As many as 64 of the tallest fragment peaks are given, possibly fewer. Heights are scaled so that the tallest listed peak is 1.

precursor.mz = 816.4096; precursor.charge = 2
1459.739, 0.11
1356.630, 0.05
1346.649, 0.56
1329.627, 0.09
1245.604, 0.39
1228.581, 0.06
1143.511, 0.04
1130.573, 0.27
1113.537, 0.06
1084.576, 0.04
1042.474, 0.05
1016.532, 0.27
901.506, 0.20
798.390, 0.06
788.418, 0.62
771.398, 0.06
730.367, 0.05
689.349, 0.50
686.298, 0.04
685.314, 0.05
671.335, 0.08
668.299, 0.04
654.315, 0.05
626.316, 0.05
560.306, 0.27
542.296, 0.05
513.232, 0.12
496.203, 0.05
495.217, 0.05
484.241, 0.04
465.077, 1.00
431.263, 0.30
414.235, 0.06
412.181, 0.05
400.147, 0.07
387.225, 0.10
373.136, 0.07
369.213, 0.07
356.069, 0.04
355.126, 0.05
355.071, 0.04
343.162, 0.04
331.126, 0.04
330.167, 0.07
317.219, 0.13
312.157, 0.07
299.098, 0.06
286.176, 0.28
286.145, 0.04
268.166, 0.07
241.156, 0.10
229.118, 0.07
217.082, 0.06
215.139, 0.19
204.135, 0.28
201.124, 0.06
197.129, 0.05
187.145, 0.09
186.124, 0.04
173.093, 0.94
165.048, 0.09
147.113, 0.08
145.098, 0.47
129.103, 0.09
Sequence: TALTDNS(+27.99)IVEENLGK, high, 90%
Modified residues: formylation on S7
Formula: C68H114N18O28
Calculated monoisotopic mass: 1630.8050 Da
Explained intensity: 77%
Cleavages seen: 13 of 14
Source protein: 60S ribosomal protein L7 (FUG_LOCUS477604, A0A4E9EIP7)
Residues: 208-222
Species: Gibberella zeae
Neutral mass: 1630.805 Da
Residues the ladder does not order: T1-A2
Matched peaks:
129.10 → y1-H2O+
145.10 → a2+
147.11 → y1+
173.09 → b2+
186.12 → y2-H2O+
187.15 → int(LT-CO)
197.13 → int(LT-H2O)
201.12 → int(S(+27.99)I-CO)
204.14 → y2+
215.14 → int(LT)
217.08 → int(TD)
229.12 → int(S(+27.99)I)
268.17 → b3-H2O+
286.18 → b3+
312.16 → int(LTD-H2O)
317.22 → y3+
330.17 → int(LTD)
331.13 → int(TDN)
343.16 → int(NS(+27.99)I)
355.13 → int(EEN-H2O)
369.21 → b4-H2O+
373.14 → int(EEN)
387.23 → b4+
414.24 → y4-NH3+
431.26 → y4+
484.24 → b5-H2O+
542.30 → y5-H2O+
560.31 → y5+
671.34 → y6-H2O+
689.35 → y6+
730.37 → y13++
771.40 → y7-NH3+
788.42 → y7+
901.51 → y8+
1016.53 → y9+
1113.54 → y10-NH3+
1130.57 → y10+
1228.58 → y11-NH3+
1245.60 → y11+
1329.63 → y12-NH3+
1346.65 → y12+
1459.74 → y13+

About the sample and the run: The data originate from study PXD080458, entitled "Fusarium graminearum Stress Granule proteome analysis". The material is from Fusarium graminearum. The protein sample was treated with trypsin for digestion. Instrument = Q Exactive.